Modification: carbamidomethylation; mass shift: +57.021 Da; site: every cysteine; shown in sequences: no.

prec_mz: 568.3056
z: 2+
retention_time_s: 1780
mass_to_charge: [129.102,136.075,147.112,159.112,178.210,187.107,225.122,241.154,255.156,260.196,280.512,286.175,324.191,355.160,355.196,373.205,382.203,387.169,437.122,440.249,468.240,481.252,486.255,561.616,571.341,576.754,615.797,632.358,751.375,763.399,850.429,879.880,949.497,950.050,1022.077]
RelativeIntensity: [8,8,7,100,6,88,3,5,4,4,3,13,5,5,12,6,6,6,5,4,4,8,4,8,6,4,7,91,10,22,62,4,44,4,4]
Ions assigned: [(147.11, "y1 +K"), (260.20, "y2 +L"), (632.36, "y6"), (763.40, "y7 +M"), (382.20, "y7++"), (850.43, "y8 +S"), (949.50, "y9 +V"), (187.11, "b2 +SV"), (286.18, "b3 +V"), (373.21, "b4 +S"), (129.10, "y1-H2O"), (355.20, "b4-H2O"), (159.11, "a2"), (486.26, "internal PSSTL")]
Top candidate: SVVSMPSSTLK
Probability: 0.99
Calculated mass: 1134.5955 Da
Error: +1.0 ppm
Matched intensity: 81%
Backbone bonds with an ion: 6 of 10
Precursor neutral mass: 1134.597 Da

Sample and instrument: Enzymatic digestion was performed using trypsin. The peptide ions were fragmented by HCD; the mass spectrometer was Orbitrap Fusion Lumos.